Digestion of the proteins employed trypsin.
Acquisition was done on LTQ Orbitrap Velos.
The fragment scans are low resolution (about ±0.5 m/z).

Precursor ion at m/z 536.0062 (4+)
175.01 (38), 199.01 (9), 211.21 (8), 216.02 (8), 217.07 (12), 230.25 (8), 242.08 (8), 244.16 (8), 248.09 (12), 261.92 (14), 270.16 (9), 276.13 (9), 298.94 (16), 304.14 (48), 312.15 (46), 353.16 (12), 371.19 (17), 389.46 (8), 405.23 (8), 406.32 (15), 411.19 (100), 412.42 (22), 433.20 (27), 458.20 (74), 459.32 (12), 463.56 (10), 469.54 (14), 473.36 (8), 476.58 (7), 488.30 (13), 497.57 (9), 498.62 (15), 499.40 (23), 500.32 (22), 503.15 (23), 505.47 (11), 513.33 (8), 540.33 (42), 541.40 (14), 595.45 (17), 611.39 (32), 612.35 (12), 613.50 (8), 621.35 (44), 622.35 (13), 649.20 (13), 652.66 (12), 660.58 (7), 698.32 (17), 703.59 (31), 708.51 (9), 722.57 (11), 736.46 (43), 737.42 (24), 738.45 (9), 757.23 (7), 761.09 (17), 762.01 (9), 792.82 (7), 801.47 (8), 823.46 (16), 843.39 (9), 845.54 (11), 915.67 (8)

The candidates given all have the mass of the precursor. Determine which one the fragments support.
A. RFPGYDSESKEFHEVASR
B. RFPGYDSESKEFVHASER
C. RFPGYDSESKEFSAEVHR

Answer C: RFPGYDSESKEFSAEVHR.

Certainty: almost certain, 99%
Peak identities:
175.01	y1+
276.13	a2+
304.14	b2+
312.15	y2+
411.19	y3+
458.20	b4+
459.32	b4+ 13C
540.33	y4+
541.40	y4+ 13C
595.45	y10++
611.39	y5+
612.35	y5+ 13C
621.35	b5+
622.35	b5+ 13C
698.32	y6+
703.59	y12++
722.57	b12++
736.46	b6+
737.42	b6+ 13C
761.09	y13++
801.47	b14++
823.46	b7+
845.54	y7+
915.67	b16++